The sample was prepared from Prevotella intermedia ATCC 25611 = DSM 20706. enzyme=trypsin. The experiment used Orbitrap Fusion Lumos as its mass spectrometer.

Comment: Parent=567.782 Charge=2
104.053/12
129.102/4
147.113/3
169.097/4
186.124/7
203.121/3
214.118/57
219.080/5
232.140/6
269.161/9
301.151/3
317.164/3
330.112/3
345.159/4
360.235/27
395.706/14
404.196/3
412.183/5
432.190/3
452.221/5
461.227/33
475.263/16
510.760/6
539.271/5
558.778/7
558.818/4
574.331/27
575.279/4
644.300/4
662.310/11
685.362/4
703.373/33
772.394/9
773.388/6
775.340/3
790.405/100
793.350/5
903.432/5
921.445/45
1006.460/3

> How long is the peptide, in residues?
11 residues.

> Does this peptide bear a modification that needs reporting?
No, none.

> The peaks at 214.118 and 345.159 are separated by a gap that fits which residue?
Gap: 131.041 | Match: methionine (M) | Residue mass: 131.040

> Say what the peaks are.
147.113 y1; 360.235 y3; 475.263 y4; 574.331 y5; 703.373 y6; 790.405 y7; 395.706 y7++; 921.445 y8; 461.227 y8++; 510.760 y9++; 539.271 y10++; 214.118 b3; 345.159 b4; 432.190 b5; 129.102 y1-H2O; 685.362 y6-H2O; 772.394 y7-H2O; 903.432 y8-H2O; 452.221 y8-H2O++; 186.124 a3; 317.164 a4; 404.196 a5; 558.778 precursor-H2O++; 219.080 internal MS; 104.053 imm M

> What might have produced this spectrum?
1) GGVMSEVDGRK | 0.99

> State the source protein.
YfhO family protein (CTM58_01005, A0A2M8TS86), residues 638 to 648; it is shared, with other genes numbering 12.

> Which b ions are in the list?
b3, b4 and b5.

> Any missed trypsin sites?
1: after R10.

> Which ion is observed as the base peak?
At m/z 790.405 the ion is y7, which denotes the last 7 residues (SEVDGRK), charge 1+.